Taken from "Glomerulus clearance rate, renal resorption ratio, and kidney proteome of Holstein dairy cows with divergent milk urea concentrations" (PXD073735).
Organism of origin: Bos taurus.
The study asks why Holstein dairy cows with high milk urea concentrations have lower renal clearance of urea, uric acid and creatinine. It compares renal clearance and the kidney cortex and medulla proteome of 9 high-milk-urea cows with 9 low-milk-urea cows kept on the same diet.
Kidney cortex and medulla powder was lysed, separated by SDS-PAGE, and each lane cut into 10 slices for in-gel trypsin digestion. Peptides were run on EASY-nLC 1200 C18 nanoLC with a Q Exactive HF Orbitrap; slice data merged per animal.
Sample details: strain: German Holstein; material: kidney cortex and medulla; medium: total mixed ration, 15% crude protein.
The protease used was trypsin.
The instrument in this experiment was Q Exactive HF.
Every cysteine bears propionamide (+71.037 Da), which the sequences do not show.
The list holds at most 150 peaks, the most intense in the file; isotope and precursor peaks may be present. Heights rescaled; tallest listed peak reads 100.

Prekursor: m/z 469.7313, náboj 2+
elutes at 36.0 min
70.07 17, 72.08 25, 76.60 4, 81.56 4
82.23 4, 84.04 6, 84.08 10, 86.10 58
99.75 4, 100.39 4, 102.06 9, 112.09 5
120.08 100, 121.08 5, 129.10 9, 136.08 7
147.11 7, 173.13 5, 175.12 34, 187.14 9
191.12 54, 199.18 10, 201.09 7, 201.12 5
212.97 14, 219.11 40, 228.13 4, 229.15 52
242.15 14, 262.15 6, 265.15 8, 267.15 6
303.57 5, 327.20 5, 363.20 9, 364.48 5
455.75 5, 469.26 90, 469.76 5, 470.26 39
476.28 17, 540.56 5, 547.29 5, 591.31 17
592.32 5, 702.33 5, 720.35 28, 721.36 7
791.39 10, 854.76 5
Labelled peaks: {"84.04": "imm(E-H2O)", "86.10": "imm(L/I)", "102.06": "imm(E)", "112.09": "imm(R-NH3)", "120.08": "imm(F)", "121.08": "imm(F) M+1", "175.12": "y1", "191.12": "a2", "201.09": "int(AE)", "219.11": "b2", "262.15": "y2", "363.20": "y3", "476.28": "y4", "591.31": "y5", "592.32": "y5 M+1", "720.35": "y6", "721.36": "y6 M+1", "791.39": "y7"}
Ranking:
1. FAEDLTSR (high, 99%)
Chemical formula: C40H63N11O15
Precursor error: -2.6 ppm
Share of listed intensity explained: 51%
Cleavages seen: 7 of 7
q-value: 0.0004
Source protein: WASH complex subunit 4 (WASHC4, A0A3Q1MJ20)
Protein positions: 429-436
Organism: Bos taurus